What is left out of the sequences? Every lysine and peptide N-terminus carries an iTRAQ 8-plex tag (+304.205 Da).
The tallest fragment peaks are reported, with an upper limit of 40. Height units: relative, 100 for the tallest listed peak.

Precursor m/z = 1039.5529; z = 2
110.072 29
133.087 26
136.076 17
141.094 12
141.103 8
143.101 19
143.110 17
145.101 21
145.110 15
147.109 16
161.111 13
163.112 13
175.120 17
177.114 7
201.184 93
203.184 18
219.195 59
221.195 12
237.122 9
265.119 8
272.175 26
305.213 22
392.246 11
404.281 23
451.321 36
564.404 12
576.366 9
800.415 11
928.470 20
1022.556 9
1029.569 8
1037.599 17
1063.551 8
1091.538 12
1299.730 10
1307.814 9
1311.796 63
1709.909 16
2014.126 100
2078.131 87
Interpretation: SSSSFQYM(ox)YLLK (90%)
PTMs: oxidation on M8
Formula: C81[13C]14H148N20[15N]2O27S
Calculated monoisotopic mass: 2077.1015 Da
Precursor error: -4.9 ppm
Intensity explained: 24%
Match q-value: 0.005
Source protein: Fibrinogen beta chain (FGB, P02675)
Position in protein: 141-152
Protein's organism: Homo sapiens
Measured neutral mass: 2077.091 Da
Peptide ends: one end was not made by the enzyme
Stretches of unproven order: S2-F5, M8-L10
Peak assignments: 136.076 [immonium Y]; 305.213 [tag ion]; 392.246 [b1]; 451.321 [y1]; 564.404 [y2]; 800.415 [b5]; 928.470 [b6]; 1091.538 [b7]; 2078.131 [precursor]

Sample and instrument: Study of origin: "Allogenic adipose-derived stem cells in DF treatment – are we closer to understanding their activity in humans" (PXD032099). This sample is of Homo sapiens origin. Recorded for this sample: material: wound scraping; clinical group: neuropathic diabetic foot ulcer. Proteolysis: trypsin. The measurements were made on Q Exactive. The software merged each recognised isotope cluster into one peak at charge 1.